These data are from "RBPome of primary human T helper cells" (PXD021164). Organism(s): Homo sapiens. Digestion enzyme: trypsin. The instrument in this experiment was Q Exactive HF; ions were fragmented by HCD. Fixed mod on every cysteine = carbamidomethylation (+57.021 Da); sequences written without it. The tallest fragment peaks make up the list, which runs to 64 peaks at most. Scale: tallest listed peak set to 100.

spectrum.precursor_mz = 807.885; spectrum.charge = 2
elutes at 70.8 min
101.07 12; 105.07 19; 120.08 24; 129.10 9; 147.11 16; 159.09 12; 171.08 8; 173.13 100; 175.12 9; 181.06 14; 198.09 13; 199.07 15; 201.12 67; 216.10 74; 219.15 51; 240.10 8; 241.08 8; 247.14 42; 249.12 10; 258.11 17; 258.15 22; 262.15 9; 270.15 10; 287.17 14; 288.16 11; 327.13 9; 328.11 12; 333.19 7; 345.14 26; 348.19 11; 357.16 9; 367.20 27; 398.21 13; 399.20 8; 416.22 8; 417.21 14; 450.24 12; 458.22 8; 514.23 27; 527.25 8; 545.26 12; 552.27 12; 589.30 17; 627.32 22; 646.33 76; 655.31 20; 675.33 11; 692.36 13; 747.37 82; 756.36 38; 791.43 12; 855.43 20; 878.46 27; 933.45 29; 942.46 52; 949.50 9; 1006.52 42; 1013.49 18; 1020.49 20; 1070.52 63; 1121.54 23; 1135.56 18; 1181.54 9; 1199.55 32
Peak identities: 147.11 = y1+, 367.20 = y3+, 514.23 = y4+, 627.32 = y5+, 756.36 = y6+, 855.43 = y7+, 942.46 = y8+, 1013.49 = y9+, 1070.52 = y10+, 1199.55 = y11+, 201.12 = b2+, 288.16 = b3+, 416.22 = b4+, 545.26 = b5+, 129.10 = y1-H2O+, 450.24 = y4-CH4SO+, 692.36 = y6-CH4SO+, 791.43 = y7-CH4SO+, 878.46 = y8-CH4SO+, 949.50 = y9-CH4SO+, 1006.52 = y10-CH4SO+, 1135.56 = y11-CH4SO+, 1181.54 = y11-H2O+, 270.15 = b3-H2O+, 398.21 = b4-H2O+, 527.25 = b5-H2O+, 655.31 = b7-H2O+, 173.13 = a2+, 198.09 = int GAS-H2O, 216.10 = int GAS, 240.10 = int EGA-H2O, 258.11 = int EGA, 258.15 = int ASV, 327.13 = int SQE-H2O, 345.14 = int SQE, 101.07 = imm Q
Proposed peptides:
1. SLSQEGASVEIM[Oxidation]GYK, 99%
Elemental formula: C68H111N17O26S
Matched intensity: 61%
Bonds covered: 12 of 14
Residues the ladder does not order: S1-L2, G13-Y14